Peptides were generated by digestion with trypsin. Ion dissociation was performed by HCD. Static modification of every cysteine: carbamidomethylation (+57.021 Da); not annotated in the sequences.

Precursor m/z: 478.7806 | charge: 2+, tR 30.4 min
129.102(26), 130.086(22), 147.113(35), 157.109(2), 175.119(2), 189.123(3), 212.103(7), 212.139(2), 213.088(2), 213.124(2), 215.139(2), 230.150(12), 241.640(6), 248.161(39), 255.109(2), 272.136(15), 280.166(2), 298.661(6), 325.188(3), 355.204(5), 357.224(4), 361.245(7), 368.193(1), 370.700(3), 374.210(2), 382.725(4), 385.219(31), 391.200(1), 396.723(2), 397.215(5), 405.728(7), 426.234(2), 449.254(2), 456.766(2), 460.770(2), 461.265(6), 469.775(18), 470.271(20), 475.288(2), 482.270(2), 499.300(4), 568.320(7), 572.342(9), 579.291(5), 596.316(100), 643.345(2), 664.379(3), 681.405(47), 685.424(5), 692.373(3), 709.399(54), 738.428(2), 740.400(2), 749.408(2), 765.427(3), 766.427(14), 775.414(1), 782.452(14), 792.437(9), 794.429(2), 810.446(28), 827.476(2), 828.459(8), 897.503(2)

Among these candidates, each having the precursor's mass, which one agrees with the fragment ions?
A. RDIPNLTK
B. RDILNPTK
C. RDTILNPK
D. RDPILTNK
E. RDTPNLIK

Answer: A, RDIPNLTK. b and y ions matched to peaks: 16 for A, 10 for B, 5 for C, 8 for D and 5 for E.

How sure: confident
Labelled peaks: 147.113 -> y1, 248.161 -> y2, 361.245 -> y3, 475.288 -> y4, 572.342 -> y5, 685.424 -> y6, 272.136 -> b2, 385.219 -> b3, 482.270 -> b4, 241.640 -> b4^2, 596.316 -> b5, 298.661 -> b5^2, 709.399 -> b6, 355.204 -> b6^2, 810.446 -> b7, 405.728 -> b7^2, 129.102 -> y1-H2O, 130.086 -> y1-NH3, 230.150 -> y2-H2O, 255.109 -> b2-NH3, 368.193 -> b3-NH3, 579.291 -> b5-NH3, 692.373 -> b6-NH3, 792.437 -> b7-H2O, 396.723 -> b7-H2O^2, 397.215 -> b7-NH3^2, 357.224 -> a3, 568.320 -> a5, 681.405 -> a6, 782.452 -> a7, 469.775 -> prec-H2O^2, 470.271 -> prec-NH3^2, 212.103 -> int. PN, 215.139 -> int. LT, 325.188 -> int. IPN, 426.234 -> int. PNLT